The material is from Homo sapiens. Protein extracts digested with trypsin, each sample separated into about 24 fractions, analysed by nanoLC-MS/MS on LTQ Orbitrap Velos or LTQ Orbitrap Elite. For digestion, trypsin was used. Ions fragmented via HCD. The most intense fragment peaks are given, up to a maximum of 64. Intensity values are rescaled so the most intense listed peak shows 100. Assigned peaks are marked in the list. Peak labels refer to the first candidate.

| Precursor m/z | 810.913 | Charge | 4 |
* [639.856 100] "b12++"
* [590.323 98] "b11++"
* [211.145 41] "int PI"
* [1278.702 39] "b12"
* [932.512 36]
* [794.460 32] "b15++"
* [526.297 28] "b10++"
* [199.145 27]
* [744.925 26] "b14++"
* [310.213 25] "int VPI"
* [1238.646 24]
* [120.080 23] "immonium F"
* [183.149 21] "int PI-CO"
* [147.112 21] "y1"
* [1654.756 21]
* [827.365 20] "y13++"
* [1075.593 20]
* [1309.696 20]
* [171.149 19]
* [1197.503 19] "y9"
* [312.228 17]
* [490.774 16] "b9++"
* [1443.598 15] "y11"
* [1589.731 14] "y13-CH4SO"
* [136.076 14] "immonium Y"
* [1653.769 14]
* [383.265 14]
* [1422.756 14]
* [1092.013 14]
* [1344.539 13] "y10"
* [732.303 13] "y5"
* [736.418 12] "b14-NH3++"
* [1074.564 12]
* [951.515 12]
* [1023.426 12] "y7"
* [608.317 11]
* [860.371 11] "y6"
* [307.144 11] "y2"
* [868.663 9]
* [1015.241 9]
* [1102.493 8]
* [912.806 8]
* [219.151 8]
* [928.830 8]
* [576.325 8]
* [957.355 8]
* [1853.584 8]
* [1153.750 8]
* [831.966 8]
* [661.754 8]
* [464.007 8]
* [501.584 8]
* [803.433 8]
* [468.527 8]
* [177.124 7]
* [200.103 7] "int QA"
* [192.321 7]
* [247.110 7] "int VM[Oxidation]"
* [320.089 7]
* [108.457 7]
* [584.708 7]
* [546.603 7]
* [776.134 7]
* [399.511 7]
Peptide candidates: {"RGAFHLAVQAQVPIVPIVM[Oxidation]SSYQDFYC[Carbamidomethyl]K": "almost certain, 99%"}
Formula: C148H226N38O40S2
Monoisotopic mass: 3239.6260 Da
Intensity explained: 58%
From protein: 1-acyl-sn-glycerol-3-phosphate acyltransferase alpha (AGPAT1, Q99943)
Location: 192-219
Organism: Homo sapiens
Neutral mass: 3239.623 Da